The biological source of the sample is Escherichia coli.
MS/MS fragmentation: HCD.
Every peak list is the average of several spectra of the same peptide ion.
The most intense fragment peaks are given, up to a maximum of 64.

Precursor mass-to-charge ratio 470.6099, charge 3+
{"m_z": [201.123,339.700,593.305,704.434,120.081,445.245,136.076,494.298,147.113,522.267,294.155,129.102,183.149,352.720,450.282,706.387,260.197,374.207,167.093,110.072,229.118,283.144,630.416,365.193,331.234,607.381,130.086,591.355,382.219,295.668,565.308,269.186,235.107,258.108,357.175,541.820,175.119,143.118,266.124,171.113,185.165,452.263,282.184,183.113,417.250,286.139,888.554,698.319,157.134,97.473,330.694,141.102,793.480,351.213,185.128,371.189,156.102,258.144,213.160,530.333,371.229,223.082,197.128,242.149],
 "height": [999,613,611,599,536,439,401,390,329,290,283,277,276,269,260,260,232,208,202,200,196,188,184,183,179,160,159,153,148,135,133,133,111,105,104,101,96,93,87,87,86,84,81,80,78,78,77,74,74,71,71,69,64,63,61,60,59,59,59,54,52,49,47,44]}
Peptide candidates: {"DLVH[Carbamidomethyl]AIPLYAIK": "98%"}
Mods: carbamidomethylation on H4; Explained intensity: 64%; Protein: Aconitate hydratase B (acnB, P36683); Protein positions: 548-559; Protein's organism: Escherichia coli; Order not fixed by the main ion series: D1-L2
What each peak is: y1 at 147.113 | y2 at 260.197 | y3 at 331.234 | y4 at 494.298 | y5 at 607.381 | y6 at 704.434 | y6^2+ at 352.720 | y8 at 888.554 | y9^2+ at 541.820 | y10^2+ at 591.355 | b2 at 229.118 | b4 at 522.267 | b5 at 593.305 | b6 at 706.387 | y1-H2O at 129.102 | y1-NH3 at 130.086 | a2 at 201.123 | a5 at 565.308 | internal-AI-CO at 157.134 | internal-AI at 185.128 | internal-LV-CO at 185.165 | internal-LV at 213.160 | internal-YA at 235.107 | internal-H[Carbamidomethyl]A at 266.124 | internal-AIP at 282.184 | internal-VH[Carbamidomethyl] at 294.155 | internal-VH[Carbamidomethyl]A at 365.193 | internal-PLY at 374.207 | internal-PLYA at 445.245 | imm H at 110.072 | imm Y at 136.076